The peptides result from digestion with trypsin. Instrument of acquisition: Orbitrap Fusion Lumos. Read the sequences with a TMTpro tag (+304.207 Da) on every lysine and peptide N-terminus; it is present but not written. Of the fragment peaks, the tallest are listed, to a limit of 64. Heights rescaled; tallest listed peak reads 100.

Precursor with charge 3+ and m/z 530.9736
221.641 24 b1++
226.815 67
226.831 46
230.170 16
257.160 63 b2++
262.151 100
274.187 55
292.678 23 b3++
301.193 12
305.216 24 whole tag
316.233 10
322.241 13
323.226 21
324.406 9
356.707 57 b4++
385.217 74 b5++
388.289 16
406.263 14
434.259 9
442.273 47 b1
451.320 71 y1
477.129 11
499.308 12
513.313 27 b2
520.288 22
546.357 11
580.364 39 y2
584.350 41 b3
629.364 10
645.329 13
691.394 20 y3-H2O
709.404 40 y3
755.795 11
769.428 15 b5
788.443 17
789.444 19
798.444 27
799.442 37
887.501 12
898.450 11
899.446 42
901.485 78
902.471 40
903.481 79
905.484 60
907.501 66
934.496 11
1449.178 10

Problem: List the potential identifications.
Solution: HAAQGLEEK
Match confidence: high